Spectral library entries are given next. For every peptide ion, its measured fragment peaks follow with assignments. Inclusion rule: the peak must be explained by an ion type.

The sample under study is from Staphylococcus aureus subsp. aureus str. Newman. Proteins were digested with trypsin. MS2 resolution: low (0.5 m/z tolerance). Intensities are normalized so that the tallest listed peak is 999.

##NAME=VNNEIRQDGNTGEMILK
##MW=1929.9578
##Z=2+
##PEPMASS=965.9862
Mass	intensity	label
504.42	397	y(4)
570.58	184	b(5)
633.50	141	y(5)
714.53	808	b(13)^2+
726.53	342	b(6)
738.18	576	y(13)^2+
779.97	509	b(14)^2+
791.57	243	y(7)
854.51	186	b(7)
859.52	295	y(15)^2+
916.67	296	y(16)^2+
969.65	286	b(8)
1026.73	144	b(9)
1077.58	163	y(10)
1140.71	556	b(10)
1141.64	115	b(10) 13C
1213.74	118	a(11)
1224.70	138	b(11)-NH3
1241.63	390	b(11)
1298.75	171	b(12)
1361.74	222	y(12)
1399.83	98	a(13)
1410.68	117	b(13)-NH3
1427.76	999	b(13)
1428.84	224	b(13) 13C
1474.87	107	y(13)
1541.84	93	b(14)-NH3
1558.88	806	b(14)
1559.94	234	b(14) 13C
1643.90	153	a(15)
1654.99	130	b(15)-NH3
1672.01	933	b(15)
1672.87	393	b(15) 13C
1785.07	478	b(16)
1786.12	154	b(16) 13C
Conf.: 99%

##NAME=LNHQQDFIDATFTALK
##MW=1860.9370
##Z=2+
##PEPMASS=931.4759
Mass	intensity	label
331.17	26	y(3)
347.22	54	b(3)-H2O
365.19	46	b(3)
432.27	36	y(4)
493.28	58	b(4)
579.50	33	y(5)
604.36	26	b(5)-NH3
621.40	79	b(5)
680.53	68	y(6)
719.41	52	b(6)-NH3
736.32	135	b(6)
740.61	86	y(13)-H2O^2+
749.50	47	y(13)^2+
751.48	212	y(7)
809.06	131	y(14)-H2O^2+
818.07	999	y(14)^2+
866.37	339	y(8)
875.19	112	y(15)^2+
883.47	109	b(7)
979.61	196	y(9)
980.55	30	y(9) 13C
996.64	100	b(8)
1094.67	58	b(9)-NH3
1111.65	116	b(9)
1126.65	263	y(10)
1127.76	57	y(10) 13C
1165.60	27	b(10)-NH3
1182.63	57	b(10)
1241.72	296	y(11)
1242.82	48	y(11) 13C
1283.64	41	b(11)
1351.82	52	y(12)-H2O
1352.80	80	y(12)-NH3
1369.73	282	y(12)
1370.70	64	y(12) 13C
1480.80	79	y(13)-NH3
1497.79	205	y(13)
1498.82	31	y(13) 13C
1602.79	26	b(14)
1715.92	26	b(15)
Conf.: 99%

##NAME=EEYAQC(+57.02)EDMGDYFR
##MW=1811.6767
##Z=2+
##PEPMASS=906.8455
Mass	intensity	label
322.24	71	y(2)
404.15	152	b(3)-H2O
475.34	111	b(4)-H2O
485.25	237	y(3)
600.43	72	y(4)
603.24	87	b(5)-H2O
621.45	60	b(5)
651.88	81	y(10)-H2O^2+
657.37	440	y(5)
660.85	76	y(10)^2+
696.30	67	y(11)^2+
763.46	179	b(6)-H2O
768.98	110	y(12)-H2O^2+
777.83	491	y(12)^2+
788.52	453	y(6)
897.83	75	precursor-H2O^2+
1007.53	66	b(8)-H2O
1025.48	85	b(8)
1032.50	261	y(8)
1174.62	70	y(9)-H2O
1192.55	999	y(9)
1302.67	74	y(10)-H2O
1303.64	91	y(10)-NH3
1320.59	314	y(10)
1373.74	68	y(11)-H2O
1391.77	264	y(11)
1491.73	64	b(12)
Conf.: 99%

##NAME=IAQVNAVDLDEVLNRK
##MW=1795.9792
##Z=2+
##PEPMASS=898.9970
Mass	intensity	label
313.16	115	b(3)
384.44	88	a(4)
412.33	71	b(4)
417.33	78	y(3)
509.26	65	b(5)-NH3
512.40	79	y(4)-H2O
526.38	91	b(5)
530.39	238	y(4)
531.42	70	y(4) 13C
580.33	168	b(6)-NH3
629.60	173	y(5)
679.49	123	b(7)-NH3
696.49	176	b(7)
697.50	71	b(7) 13C
741.59	92	y(6)-NH3
743.15	400	y(13)^2+
758.55	733	y(6)
759.58	178	y(6) 13C
807.25	470	y(14)^2+
811.56	193	b(8)
842.73	371	y(15)^2+
873.59	340	y(7)
874.59	140	y(7) 13C
969.67	84	y(8)-NH3
986.71	880	y(8)
987.65	355	y(8) 13C
1022.69	66	b(10)-NH3
1039.73	203	b(10)
1040.70	71	b(10) 13C
1083.71	105	y(9)-H2O
1084.66	114	y(9)-NH3
1101.69	999	y(9)
1102.73	424	y(9) 13C
1182.81	115	y(10)-H2O
1200.68	821	y(10)
1201.74	255	y(10) 13C
1267.84	78	b(12)
1271.75	438	y(11)
1272.80	237	y(11) 13C
1368.86	133	y(12)-NH3
1369.87	85	y(12)-NH3 13C
1385.84	604	y(12)
1386.93	413	y(12) 13C
1484.99	184	y(13)
1485.97	125	y(13) 13C
Conf.: 99%